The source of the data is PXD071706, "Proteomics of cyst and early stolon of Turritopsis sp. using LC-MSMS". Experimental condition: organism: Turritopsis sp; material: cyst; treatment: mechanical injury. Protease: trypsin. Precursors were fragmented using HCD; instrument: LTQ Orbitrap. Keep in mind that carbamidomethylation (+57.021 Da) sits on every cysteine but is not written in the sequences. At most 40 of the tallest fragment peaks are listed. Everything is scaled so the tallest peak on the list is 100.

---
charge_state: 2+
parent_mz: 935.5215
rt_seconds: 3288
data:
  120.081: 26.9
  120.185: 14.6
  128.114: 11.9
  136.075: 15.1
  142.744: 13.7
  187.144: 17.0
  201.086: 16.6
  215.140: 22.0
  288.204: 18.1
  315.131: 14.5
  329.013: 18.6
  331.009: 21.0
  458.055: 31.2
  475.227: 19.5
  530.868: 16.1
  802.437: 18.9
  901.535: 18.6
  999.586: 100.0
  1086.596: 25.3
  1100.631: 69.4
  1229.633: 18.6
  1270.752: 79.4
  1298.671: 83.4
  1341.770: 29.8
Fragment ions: 187.144 (a2); 201.086 (int(AE)); 215.140 (b2); 288.204 (y2); 315.131 (int(AEN)); 999.586 (y9); 1100.631 (y10); 1270.752 (y12); 1341.770 (y13)
Shortlist: {"TLAENAGLTPISVVTDLR": "probable"}
Mods: none; Monoisotopic mass: 1869.0207 Da; Matched intensity: 51%; Cleavages seen: 6 of 17; Precursor neutral mass: 1869.028 Da; Residues the ladder does not order: T1-L2, A3-N5, G7-L8, P10-D16, L17-R18